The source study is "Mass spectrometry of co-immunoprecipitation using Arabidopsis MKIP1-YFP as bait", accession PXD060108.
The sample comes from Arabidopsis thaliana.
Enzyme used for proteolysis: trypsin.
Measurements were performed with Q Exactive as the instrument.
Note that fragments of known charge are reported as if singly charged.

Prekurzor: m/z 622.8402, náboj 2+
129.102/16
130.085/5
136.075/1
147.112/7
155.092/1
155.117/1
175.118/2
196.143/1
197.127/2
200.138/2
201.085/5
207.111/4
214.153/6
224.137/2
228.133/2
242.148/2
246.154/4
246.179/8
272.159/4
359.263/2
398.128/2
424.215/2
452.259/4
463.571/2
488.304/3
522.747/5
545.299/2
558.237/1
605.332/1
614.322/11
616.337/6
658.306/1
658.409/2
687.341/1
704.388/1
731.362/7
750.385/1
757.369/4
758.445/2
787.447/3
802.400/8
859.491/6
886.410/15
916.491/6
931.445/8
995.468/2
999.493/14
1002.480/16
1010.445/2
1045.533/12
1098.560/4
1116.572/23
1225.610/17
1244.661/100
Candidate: KAEEEAVEIVK (prob. 0.99)
Modified residues: none
Formula: C54H93N13O20
Precursor mass error: -0.1 ppm
Share of listed intensity explained: 64%
Backbone bonds with an ion: 10 of 10
Precursor neutral mass: 1243.666 Da
Order not fixed by the main ion series: none
Matched peaks:
m/z 147.11: y1+ +K
m/z 246.18: y2+ +V
m/z 359.26: y3+ +I
m/z 488.30: y4+ +E
m/z 658.41: y6+ +AV
m/z 787.45: y7+ +E
m/z 916.49: y8+ +E
m/z 1045.53: y9+ +E
m/z 1116.57: y10+ +A
m/z 200.14: b2+ +KA
m/z 658.31: b6+
m/z 757.37: b7+ +V
m/z 886.41: b8+ +E
m/z 999.49: b9+ +I
m/z 1098.56: b10+ +V
m/z 129.10: y1-H2O+
m/z 130.09: y1-NH3+
m/z 614.32: precursor-NH3++
m/z 1244.66: precursor+